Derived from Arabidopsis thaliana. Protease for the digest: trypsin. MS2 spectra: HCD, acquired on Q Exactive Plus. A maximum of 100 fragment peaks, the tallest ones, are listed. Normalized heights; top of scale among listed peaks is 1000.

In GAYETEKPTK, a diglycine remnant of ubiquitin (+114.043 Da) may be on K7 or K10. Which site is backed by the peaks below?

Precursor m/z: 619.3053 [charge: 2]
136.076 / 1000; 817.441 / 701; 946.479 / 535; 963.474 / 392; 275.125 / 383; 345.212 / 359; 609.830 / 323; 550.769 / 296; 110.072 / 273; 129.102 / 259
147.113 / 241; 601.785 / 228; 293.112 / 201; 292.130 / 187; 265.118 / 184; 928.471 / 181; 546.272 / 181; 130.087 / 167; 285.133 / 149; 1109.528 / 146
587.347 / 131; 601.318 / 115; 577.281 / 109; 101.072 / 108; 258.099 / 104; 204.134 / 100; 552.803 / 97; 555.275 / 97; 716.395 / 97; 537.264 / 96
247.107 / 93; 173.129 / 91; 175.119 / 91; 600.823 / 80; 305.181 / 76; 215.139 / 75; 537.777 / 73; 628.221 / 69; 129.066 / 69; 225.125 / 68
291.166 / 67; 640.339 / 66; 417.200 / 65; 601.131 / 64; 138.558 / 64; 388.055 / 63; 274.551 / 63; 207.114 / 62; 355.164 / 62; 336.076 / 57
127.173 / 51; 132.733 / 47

The ion evidence from y1+ at 147.113 and y3+ at 345.212 matches a modified K7 and not a modification on K10. The modification is assigned to K7: GAYETEK(gg)PTK.

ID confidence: 0.99
Peak annotations: imm(Y) (136.076) | y6+ (817.441) | y7+ (946.479) | y3+ (345.212) | y1-H2O+ (129.102) | y1+ (147.113) | int YE (293.112) | b3+ (292.130) | int YE-CO (265.118) | y7-H2O+ (928.471) | y8-H2O++ (546.272) | y1-NH3+ (130.087) | y8+ (1109.528) | y4+ (587.347) | a2+ (101.072) | y8++ (555.275) | y5+ (716.395) | b2+ (129.066)